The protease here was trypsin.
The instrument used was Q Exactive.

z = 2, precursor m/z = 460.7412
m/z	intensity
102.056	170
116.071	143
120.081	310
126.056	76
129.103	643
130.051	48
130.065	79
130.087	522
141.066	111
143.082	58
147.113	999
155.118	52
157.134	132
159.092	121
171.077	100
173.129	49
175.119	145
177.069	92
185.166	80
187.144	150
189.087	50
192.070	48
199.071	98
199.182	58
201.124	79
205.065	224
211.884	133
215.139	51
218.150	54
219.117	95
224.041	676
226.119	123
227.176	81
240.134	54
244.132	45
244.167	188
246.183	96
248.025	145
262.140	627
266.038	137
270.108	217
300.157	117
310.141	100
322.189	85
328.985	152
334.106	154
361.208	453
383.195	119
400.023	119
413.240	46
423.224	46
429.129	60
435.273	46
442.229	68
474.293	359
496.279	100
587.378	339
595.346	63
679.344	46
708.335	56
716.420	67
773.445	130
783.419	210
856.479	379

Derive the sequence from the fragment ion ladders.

The 2+ precursor at m/z 460.7412 corresponds to a neutral mass of 919.468 Da.

y ions in order from the C-terminus, measured from water plus a proton (19.018):
y1 147.113: +128.095 = K
y2 262.140: +115.027 = D
y3 361.208: +99.068 = V
y4 474.293: +113.085 = L/I
y5 587.378: +113.085 = L/I
y6 716.420: +129.042 = E
y7 773.445: +57.025 = G
MH+ exceeds the last y ion by 147.03, corresponding to M(+15.99)

With a proton (1.007) as the starting point, the b ladder from the N-terminus reads:
b2 205.065: +204.058 = a gap, perhaps C + T, or G + M(+15.99)
b3 334.106: +129.041 = E

The spectrum matches M(ox)GEIIVDK, whose calculated mass is 919.468 Da. The ladders do not distinguish L from I.

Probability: 0.99
Assigned peaks: 147.113 -> y(1), 129.103 -> y(1)-H2O, 262.140 -> y(2), 130.087 -> y(1)-NH3, 361.208 -> y(3), 474.293 -> y(4), 587.378 -> y(5), 205.065 -> b(2), 270.108 -> b(3)-CH4SO, 102.056 -> immonium E, 334.106 -> b(3), 773.445 -> y(7), 383.195 -> b(4)-CH4SO, 300.157 -> int(GEI), 141.066 -> b(2)-CH4SO, 496.279 -> b(5)-CH4SO, 177.069 -> a(2), 716.420 -> y(6), 595.346 -> b(6)-CH4SO, 413.240 -> int(GEII), 244.132 -> y(2)-H2O